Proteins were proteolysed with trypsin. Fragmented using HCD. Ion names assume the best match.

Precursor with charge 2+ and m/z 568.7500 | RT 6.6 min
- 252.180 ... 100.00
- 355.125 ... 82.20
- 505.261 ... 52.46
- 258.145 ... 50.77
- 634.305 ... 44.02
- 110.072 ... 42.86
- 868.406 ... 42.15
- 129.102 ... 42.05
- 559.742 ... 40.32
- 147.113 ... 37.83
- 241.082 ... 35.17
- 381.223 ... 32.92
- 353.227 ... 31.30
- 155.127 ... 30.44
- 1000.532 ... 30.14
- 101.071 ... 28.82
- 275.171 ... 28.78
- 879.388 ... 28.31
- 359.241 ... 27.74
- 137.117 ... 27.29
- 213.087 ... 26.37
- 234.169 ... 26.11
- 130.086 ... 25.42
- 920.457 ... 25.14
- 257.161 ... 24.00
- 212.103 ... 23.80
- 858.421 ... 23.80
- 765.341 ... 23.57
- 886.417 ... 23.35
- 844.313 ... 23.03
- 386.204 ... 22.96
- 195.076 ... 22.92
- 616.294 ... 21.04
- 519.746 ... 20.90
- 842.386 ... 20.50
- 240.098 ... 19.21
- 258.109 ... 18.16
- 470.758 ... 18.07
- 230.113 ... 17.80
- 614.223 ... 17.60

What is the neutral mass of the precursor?
Using (m/z − 1.00728) × 2, the mass is 1135.485 Da.

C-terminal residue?
Lysine, written K.

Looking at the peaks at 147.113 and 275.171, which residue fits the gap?
The gap amounts to 128.058; the matching residue is glutamine (Q) at residue mass 128.059.

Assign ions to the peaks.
{"101.071": "a1", "129.102": "y1-H2O", "130.086": "y1-NH3", "147.113": "y1", "230.113": "a2", "240.098": "b2-H2O", "241.082": "b2-NH3", "257.161": "y2-H2O", "258.109": "b2", "258.145": "y2-NH3", "275.171": "y2", "355.125": "b3-NH3", "386.204": "y3-H2O", "505.261": "y4", "559.742": "p-H2O++", "614.223": "b5-H2O", "616.294": "y5-H2O", "634.305": "y5", "765.341": "y6", "844.313": "b7-H2O", "879.388": "y7"}

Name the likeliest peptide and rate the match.
#1 QENMETEQK: 0.99

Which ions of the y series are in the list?
y1, y2, y4, y5, y6 and y7.

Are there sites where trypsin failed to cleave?
No, none.

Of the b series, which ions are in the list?
b2.

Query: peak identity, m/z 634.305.
m/z 634.305 is due to y5, that is, the last 5 residues (ETEQK), charge 1+.